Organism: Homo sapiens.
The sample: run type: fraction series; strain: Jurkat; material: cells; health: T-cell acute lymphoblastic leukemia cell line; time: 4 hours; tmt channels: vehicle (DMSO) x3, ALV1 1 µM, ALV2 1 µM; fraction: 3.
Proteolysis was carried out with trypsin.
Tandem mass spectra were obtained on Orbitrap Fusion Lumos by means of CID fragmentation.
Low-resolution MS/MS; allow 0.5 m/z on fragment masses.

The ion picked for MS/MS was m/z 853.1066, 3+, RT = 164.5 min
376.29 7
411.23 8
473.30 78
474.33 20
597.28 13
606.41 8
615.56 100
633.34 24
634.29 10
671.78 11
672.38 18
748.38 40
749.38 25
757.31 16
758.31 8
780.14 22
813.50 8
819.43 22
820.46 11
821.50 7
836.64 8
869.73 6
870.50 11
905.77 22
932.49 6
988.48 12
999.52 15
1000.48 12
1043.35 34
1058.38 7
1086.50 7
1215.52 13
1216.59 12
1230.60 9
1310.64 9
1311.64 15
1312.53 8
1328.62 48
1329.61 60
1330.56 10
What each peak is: 376.29: y1; 473.30: y2; 474.33: y2 13C; 615.56: y9^2; 633.34: y3; 634.29: y3 13C; 671.78: y10^2; 748.38: y4; 749.38: y4 13C; 780.14: y12^2; 813.50: b15^2; 819.43: y5; 820.46: y5 13C; 836.64: y13^2; 869.73: b16^2; 905.77: b17^2; 932.49: y6; 999.52: b9; 1000.48: b9 13C; 1043.35: b19^2; 1086.50: b10; 1215.52: b11; 1216.59: b11 13C; 1310.64: b12-18; 1311.64: b12-17; 1312.53: b12-17 13C; 1328.62: b12
Peptide: TLDLSNNQLSEIPAELADC[Carbamidomethyl]PK[TMT6plex]
P(correct): 0.99
PTMs: carbamidomethylation on C19 and a TMT 6/10/11-plex tag on K21
Chemical formula: C106[13C]4H182N27[15N]O39S
Monoisotopic mass: 2556.2944 Da
Precursor error: +1.4 ppm
Bonds covered: 11 of 20
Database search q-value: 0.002
Species: Homo sapiens
Precursor neutral mass: 2556.298 Da